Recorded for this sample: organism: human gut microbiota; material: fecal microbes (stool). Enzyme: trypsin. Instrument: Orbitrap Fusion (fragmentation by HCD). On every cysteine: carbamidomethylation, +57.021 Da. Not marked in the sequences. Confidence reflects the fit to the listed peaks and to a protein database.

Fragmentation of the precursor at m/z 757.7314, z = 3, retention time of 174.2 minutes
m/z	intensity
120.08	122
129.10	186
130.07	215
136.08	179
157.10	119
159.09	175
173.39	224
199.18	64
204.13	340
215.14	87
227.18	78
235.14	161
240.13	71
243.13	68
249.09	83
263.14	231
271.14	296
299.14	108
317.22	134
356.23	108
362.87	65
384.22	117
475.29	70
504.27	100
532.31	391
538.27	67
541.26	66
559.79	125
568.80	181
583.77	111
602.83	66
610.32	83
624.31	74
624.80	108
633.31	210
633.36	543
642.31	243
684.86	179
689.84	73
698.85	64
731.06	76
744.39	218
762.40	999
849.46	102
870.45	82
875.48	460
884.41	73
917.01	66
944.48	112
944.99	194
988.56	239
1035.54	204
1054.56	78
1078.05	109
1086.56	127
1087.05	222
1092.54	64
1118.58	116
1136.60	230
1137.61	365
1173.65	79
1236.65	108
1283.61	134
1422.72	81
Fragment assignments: 762.40 y8, 633.36 y7, 875.48 y9, 532.31 y6, 204.13 y2, 271.14 b3, 642.31 b11++, 988.56 y10, 1087.05 y20++ M+1, 744.39 y8-H2O, 633.31 b11-H2O++, 1035.54 b9, 944.99 y17++ M+1, 129.10 a2, 568.80 b10++, 159.09 imm W, 317.22 y3, 1283.61 b11, 1086.56 y20++, 559.79 b10-H2O++, 157.10 b2, 384.22 b4, 1118.58 b10-H2O, 944.48 y17++, 1078.05 y20-NH3++, 356.23 a4, 1236.65 y12, 849.46 b8, 215.14 internal TI, 249.09 internal TM[Oxidation], 610.32 y12-NH3++, 1422.72 y13, 227.18 internal LL, 1054.56 y20-CH4SO++, 689.84 b12-H2O++, 475.29 y5, 243.13 internal LE, 698.85 b12++, 199.18 internal LL-CO
Top hit: VGNLNTHLWTM[Oxidation]LLETGGTIGK
How sure: very high
Competing matches: none close
Chemical formula: C100H163N27O31S; Calculated monoisotopic mass: 2270.1729 Da; Error: -0.2 ppm; Matched intensity: 70%; Bonds covered: 15 of 20